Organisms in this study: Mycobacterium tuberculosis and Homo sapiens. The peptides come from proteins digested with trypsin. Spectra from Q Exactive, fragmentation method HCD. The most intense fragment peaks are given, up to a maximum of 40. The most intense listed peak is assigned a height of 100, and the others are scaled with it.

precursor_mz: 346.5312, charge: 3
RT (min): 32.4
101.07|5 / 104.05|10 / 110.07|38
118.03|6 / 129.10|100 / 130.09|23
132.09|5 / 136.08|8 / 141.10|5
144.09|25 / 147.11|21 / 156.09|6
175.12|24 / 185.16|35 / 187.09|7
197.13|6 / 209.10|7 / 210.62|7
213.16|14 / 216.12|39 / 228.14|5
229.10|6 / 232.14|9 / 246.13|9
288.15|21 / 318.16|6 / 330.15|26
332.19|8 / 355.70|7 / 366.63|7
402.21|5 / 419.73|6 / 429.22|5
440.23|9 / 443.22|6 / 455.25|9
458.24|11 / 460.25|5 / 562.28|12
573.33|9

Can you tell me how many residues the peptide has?
The peptide is 11 residues long.

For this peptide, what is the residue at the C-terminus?
Lysine, symbol K.

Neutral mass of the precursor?
First m/z − 1.00728, then × 3: 1036.572 Da.

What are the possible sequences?
- KAGAHLQGGAK (0.99)

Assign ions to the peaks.
147.11 is y1, 332.19 is y4, 460.25 is y5, 573.33 is y6, 355.70 is y7^2+, 419.73 is y9^2+, 455.25 is y10^2+, 129.10 is y1-H2O, 130.09 is y1-NH3, 443.22 is y5-NH3, 156.09 is b4-NH3^2+, 402.21 is b9-NH3^2+, 101.07 is imm. Q, 110.07 is imm. H

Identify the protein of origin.
Glyceraldehyde-3-phosphate dehydrogenase (GAPDH, P04406, Homo sapiens), residues 107 to 117.

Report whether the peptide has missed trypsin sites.
1, namely after K1.